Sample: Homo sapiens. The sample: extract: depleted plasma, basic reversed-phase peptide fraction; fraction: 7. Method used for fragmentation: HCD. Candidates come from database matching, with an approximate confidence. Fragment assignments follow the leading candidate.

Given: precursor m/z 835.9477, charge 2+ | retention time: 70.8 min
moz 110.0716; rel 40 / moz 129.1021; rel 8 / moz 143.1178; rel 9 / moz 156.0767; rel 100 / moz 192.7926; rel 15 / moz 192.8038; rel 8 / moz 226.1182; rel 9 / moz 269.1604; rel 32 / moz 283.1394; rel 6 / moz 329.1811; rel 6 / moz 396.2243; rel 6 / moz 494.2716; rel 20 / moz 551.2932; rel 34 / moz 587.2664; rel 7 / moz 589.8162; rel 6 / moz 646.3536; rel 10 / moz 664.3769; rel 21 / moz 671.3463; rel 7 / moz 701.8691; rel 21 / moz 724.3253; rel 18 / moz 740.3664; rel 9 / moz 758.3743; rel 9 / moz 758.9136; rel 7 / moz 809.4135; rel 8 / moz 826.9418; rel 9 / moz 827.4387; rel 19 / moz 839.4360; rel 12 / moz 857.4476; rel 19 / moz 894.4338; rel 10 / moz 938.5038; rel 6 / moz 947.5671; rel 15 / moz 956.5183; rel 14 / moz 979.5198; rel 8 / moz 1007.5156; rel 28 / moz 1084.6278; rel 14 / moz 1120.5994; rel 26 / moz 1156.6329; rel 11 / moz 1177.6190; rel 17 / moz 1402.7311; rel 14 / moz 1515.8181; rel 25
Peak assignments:
mz,ion
156.0767,y1
269.1604,y2
494.2716,y4
551.2932,y5
664.3769,y6
947.5671,y9
1084.6278,y10
329.1811,b3
587.2664,b5
724.3253,b6
894.4338,b8
1007.5156,b9
1120.5994,b10
1177.6190,b11
1402.7311,b13
701.8691,b13^2
1515.8181,b14
979.5198,a9
826.9418,parent-H2O^2
827.4387,parent-NH3^2
226.1182,internal PQ
283.1394,internal GPQ
396.2243,internal LGPQ
110.0716,imm H
Proposed sequence: KAEEEHLGILGPQLH - 99%
PTMs: none | Monoisotopic mass: 1669.8788 Da | Measured neutral mass: 1669.881 Da | Order taken from the database: K1-E3, L7-G8, P12-Q13